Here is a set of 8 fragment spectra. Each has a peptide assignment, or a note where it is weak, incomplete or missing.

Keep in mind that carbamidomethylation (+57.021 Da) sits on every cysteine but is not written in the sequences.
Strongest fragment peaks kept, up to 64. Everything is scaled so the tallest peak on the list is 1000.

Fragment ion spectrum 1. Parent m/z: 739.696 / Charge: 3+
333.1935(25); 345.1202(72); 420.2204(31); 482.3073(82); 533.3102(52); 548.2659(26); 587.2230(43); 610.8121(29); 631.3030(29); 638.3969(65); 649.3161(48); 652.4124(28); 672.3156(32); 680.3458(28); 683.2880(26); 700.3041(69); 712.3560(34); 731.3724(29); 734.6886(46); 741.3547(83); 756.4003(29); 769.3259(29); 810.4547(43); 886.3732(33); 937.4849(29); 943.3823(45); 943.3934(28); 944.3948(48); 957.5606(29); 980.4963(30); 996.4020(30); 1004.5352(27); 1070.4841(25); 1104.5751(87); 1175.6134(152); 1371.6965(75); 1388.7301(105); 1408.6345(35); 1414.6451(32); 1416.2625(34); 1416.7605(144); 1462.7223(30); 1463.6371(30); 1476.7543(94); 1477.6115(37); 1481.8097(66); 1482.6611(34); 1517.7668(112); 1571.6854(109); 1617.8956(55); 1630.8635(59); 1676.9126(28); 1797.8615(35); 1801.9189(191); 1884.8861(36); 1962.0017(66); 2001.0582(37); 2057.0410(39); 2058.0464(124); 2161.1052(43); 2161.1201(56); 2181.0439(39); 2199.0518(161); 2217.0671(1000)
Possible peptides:
  CPSAGNIEGGVATGHYIISWK (prob. 0.99)
Fragment annotation:
2217.0671  prec
1801.9189  y17
1175.6134  y10
1517.7668  y14
1571.6854  b16
1388.7301  y13
1104.5751  y9
1371.6965  y13-NH3
345.1202  b3
700.3041  b7
1630.8635  y15
533.3102  y4
587.2230  b6
2057.0410  y20
1884.8861  b19
1408.6345  b15
1797.8615  b18
886.3732  b9
672.3156  a7
420.2204  y3
980.4963  y19^2+
943.3934  b10
683.2880  b7-NH3
333.1935  y2

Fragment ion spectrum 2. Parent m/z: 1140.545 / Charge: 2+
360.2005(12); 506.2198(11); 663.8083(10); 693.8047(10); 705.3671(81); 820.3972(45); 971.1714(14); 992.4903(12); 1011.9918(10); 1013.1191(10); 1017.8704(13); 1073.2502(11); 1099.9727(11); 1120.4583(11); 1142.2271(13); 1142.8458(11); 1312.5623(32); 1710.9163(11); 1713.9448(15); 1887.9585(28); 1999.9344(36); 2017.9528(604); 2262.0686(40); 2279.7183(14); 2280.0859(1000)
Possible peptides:
  YVPGTSGPSNTVQTADPFTGAGR (prob. 0.60)
  something else (prob. 0.40)
Fragment annotation:
2280.0859  prec
2017.9528  y21
705.3671  y7
820.3972  y8
1999.9344  y21-H2O
360.2005  y4
992.4903  y10

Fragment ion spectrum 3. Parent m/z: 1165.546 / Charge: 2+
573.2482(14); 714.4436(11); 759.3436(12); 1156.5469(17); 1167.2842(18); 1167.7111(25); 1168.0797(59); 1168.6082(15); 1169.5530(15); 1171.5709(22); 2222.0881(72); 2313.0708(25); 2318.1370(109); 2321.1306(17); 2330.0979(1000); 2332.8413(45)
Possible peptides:
  GESLADSVQTM[Oxidation]SCYADVIVLR (prob. 0.60)
  something else (prob. 0.40)
Fragment annotation:
2330.0979  prec
1156.5469  prec-H2O^2+
573.2482  b6
759.3436  b8
714.4436  y6

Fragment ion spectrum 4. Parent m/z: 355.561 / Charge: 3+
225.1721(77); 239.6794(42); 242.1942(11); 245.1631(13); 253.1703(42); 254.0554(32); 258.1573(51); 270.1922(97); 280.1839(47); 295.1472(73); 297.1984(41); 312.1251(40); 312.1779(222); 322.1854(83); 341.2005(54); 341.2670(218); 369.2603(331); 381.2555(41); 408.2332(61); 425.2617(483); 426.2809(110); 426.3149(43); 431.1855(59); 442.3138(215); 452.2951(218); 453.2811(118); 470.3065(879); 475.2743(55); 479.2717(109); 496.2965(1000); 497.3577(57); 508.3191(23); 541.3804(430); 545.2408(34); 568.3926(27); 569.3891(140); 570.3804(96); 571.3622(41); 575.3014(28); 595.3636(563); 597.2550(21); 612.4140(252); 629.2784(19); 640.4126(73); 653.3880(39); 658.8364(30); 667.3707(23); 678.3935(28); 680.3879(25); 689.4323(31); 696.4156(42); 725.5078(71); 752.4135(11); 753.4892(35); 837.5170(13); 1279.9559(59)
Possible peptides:
  RLVTVALHR (prob. 0.99)
Fragment annotation:
496.2965  y4
470.3065  b4
595.3636  y5
425.2617  y3
369.2603  b3
612.4140  a6
312.1779  y2
452.2951  b4-H2O
341.2670  a3
442.3138  a4
453.2811  b4-NH3
479.2717  y4-NH3
270.1922  b2
322.1854  internal ALH
295.1472  y2-NH3
640.4126  b6
408.2332  y3-NH3
696.4156  y6
253.1703  b2-NH3
753.4892  b7
678.3935  y6-H2O
242.1942  a2

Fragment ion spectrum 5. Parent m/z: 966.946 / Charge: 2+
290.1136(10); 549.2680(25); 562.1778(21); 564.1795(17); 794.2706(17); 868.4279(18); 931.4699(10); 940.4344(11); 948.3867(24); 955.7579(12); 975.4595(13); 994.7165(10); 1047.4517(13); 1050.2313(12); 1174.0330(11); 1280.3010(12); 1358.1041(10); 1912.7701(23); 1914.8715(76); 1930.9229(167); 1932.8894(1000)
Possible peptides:
  NFSSLHTVFCATGGGSYK (prob. 0.60)
  something else (prob. 0.40)
Fragment annotation:
1932.8894  prec
549.2680  b5
868.4279  b8-H2O
1047.4517  y10

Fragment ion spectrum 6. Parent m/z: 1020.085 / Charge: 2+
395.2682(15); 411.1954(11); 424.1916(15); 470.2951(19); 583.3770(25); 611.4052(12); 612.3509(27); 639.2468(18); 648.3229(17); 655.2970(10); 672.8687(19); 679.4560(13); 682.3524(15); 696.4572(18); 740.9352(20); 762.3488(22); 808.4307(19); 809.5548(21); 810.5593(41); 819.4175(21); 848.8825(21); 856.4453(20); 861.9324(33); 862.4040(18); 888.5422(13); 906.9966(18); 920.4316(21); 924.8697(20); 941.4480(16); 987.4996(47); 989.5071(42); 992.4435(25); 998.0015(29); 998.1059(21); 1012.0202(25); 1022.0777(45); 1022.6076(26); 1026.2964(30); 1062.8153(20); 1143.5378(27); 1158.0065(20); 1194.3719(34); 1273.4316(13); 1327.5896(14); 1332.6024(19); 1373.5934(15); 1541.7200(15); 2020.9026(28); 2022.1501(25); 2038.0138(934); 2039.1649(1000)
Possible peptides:
  LIVVASLIDKPTNLGGLCR (prob. 0.90)
Fragment annotation:
2039.1649  prec
987.4996  y9
583.3770  b6
809.5548  b8
696.4572  b7
906.9966  y17^2+

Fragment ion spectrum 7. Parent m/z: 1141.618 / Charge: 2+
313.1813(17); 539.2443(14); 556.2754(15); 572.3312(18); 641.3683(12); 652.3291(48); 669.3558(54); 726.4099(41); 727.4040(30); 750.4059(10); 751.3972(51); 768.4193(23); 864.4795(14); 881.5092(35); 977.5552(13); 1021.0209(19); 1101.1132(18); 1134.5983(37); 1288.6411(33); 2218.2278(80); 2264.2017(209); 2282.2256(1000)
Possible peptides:
  QLAENLVIIGGTSM[Oxidation]LPGFLHR (prob. 0.90)
Fragment annotation:
2282.2256  prec
669.3558  b6
751.3972  b7-NH3
652.3291  b6-NH3
726.4099  y6
881.5092  b8
1288.6411  y12
768.4193  b7
572.3312  y4
313.1813  b3
556.2754  b5
864.4795  b8-NH3
539.2443  b5-NH3
977.5552  b9-NH3
750.4059  b7-H2O

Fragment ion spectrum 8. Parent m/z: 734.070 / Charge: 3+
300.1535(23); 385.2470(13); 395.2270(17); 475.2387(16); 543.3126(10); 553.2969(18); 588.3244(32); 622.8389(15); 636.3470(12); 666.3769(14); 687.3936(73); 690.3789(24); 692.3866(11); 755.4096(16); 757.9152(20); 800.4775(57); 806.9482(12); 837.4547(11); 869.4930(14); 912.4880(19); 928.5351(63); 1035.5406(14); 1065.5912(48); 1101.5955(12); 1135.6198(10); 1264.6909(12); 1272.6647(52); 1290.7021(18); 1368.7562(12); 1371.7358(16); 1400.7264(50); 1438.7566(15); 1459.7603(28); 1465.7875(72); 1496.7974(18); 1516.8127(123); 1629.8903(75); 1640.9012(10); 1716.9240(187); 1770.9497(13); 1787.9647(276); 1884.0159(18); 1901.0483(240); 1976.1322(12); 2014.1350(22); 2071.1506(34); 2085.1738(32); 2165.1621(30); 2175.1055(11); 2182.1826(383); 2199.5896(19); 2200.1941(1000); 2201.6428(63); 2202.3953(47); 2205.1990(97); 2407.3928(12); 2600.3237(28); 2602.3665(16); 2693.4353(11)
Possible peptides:
  EGLLASLHSQVHQIVINWR (prob. 0.99)
Fragment annotation:
2200.1941  prec
1787.9647  y15
1901.0483  y16
1716.9240  y14
1516.8127  y12
1629.8903  y13
687.3936  y5
928.5351  y7
800.4775  y6
1272.6647  b12
1400.7264  b13
1065.5912  y8
2071.1506  y18
588.3244  y4
690.3789  y11^2+
300.1535  b3
2014.1350  y17
1496.7974  b14-NH3
553.2969  b6-H2O
1884.0159  y16-NH3
395.2270  b4-H2O
475.2387  y3
666.3769  b7-H2O
385.2470  internal LLAS
1770.9497  y15-NH3
806.9482  b15^2+
1135.6198  b11

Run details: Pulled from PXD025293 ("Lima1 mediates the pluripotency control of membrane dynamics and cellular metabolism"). The material is from Mus musculus. Proteolytic enzyme: trypsin. The instrument in this experiment was timsTOF Pro. Charge deconvolution was applied to those fragments whose charge was readable.